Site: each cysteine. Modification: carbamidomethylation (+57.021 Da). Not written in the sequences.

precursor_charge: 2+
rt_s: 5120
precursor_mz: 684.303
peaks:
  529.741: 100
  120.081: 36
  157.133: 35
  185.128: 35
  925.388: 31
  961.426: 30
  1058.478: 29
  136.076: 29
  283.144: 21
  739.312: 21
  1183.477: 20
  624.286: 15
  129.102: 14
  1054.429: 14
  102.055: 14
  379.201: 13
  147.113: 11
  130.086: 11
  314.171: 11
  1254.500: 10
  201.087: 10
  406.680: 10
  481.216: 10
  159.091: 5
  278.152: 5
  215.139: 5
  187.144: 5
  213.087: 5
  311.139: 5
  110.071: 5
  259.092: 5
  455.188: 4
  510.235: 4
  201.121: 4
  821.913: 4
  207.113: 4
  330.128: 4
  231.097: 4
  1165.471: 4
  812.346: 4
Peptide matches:
#1 LAEEWDNMTMK, 99%
Mods: none; Elemental formula: C58H90N14O20S2; Calculated mass: 1366.5897 Da; Protein: Amine oxidase [flavin-containing] B (MAOB, P27338); Residues: 139-149; Measured neutral mass: 1366.591 Da; Order not fixed by the main ion series: none
Interpreted peaks: Imm-E (102.06), y1-H2O (129.10), y1-NH3 (130.09), y1 (147.11), a2 (157.13), Imm-W (159.09), b2 (185.13), int AE (201.09), int EE-CO (231.10), int EE (259.09), y2 (278.15), b3 (314.17), int AEE (330.13), y3 (379.20), y4 (510.24), y5 (624.29), y6 (739.31), y7 (925.39), y8 (1054.43), y9-H2O (1165.47), y9 (1183.48), y10 (1254.50)

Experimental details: The sample material stems from Homo sapiens. Experimental condition: method: Q Exactive, LC-MS/MS. Frag. method: HCD.